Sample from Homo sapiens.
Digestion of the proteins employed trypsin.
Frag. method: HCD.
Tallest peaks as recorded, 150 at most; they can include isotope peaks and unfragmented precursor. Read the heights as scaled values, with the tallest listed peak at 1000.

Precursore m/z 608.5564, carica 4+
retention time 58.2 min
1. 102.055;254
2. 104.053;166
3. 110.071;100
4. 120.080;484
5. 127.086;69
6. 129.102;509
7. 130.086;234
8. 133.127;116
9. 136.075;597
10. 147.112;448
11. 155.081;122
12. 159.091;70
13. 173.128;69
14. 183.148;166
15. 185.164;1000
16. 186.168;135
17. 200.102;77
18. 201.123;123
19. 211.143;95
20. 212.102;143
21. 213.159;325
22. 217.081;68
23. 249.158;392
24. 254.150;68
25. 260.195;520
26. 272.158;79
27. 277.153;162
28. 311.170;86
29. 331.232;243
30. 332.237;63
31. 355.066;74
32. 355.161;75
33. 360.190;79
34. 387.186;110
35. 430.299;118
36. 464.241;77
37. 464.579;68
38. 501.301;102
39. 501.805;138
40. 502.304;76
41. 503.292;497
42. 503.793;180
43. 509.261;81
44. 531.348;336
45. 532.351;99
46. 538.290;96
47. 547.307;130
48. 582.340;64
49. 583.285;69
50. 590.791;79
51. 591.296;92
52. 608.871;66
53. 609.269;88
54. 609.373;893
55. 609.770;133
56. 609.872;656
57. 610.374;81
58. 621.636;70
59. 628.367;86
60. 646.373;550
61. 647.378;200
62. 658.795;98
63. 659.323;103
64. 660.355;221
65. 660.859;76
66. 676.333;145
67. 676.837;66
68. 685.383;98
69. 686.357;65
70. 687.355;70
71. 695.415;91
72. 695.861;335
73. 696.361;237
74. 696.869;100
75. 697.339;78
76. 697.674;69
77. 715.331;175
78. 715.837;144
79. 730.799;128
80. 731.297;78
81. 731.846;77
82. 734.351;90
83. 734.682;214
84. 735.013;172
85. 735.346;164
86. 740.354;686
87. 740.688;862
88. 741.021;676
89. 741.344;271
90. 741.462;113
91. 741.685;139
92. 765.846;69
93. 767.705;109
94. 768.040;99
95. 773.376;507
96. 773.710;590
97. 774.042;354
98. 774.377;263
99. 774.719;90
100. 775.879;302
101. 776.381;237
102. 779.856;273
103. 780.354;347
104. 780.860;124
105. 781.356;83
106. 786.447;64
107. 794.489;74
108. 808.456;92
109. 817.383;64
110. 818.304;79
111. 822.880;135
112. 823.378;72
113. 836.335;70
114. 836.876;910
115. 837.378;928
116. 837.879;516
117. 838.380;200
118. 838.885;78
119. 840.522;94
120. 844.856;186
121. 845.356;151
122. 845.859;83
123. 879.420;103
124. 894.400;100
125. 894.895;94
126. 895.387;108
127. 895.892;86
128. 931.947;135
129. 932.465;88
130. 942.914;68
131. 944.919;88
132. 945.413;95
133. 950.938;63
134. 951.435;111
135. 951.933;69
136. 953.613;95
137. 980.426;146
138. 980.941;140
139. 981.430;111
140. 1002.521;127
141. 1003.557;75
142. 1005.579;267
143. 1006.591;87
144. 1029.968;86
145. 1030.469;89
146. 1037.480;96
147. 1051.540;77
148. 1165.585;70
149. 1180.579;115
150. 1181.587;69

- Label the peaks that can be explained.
  147.112 is y1 +K | 260.195 is y2 +L | 331.232 is y3 +A | 430.299 is y4 +V | 531.348 is y5 +T | 646.373 is y6 +D | 697.339 is y17³⁺ | 740.354 is y18³⁺ +E | 773.376 is y19³⁺ +V | 213.159 is b2 +LV | 715.331 is b11²⁺ | 779.856 is b12²⁺ +E | 836.876 is b13²⁺ +N | 950.938 is b15²⁺ +ID | 129.102 is y1-H2O | 130.086 is y1-NH3 | 628.367 is y6-H2O | 185.164 is a2 | 254.150 is int TVA-H2O | 272.158 is int TVA | 387.186 is int DTVA | 102.055 is imm(E) | 159.091 is imm(W) | 186.168 is a2+i | 332.237 is y3+i | 532.351 is y5+i | 647.378 is y6+i | 697.674 is y17³⁺+i | 715.837 is b11²⁺+i | 740.688 is y18³⁺+i | 741.021 is y18³⁺+2i | 773.710 is y19³⁺+i | 774.042 is y19³⁺+2i | 774.377 is y19³⁺+3i | 780.354 is b12²⁺+i | 780.860 is b12²⁺+2i | 781.356 is b12²⁺+3i | 837.378 is b13²⁺+i | 837.879 is b13²⁺+2i | 838.380 is b13²⁺+3i | 951.435 is b15²⁺+i | 951.933 is b15²⁺+2i

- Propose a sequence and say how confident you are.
  1. LVEDEERRWTDENIDTVALK: 99%

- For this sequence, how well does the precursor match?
  Expected m/z 608.5579; deviation -2.5 ppm.

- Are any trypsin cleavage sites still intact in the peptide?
  2 found, after R7 and R8.

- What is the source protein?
  Cytoplasmic dynein 1 heavy chain 1 (DYNC1H1, Q14204), residues 2837 to 2856.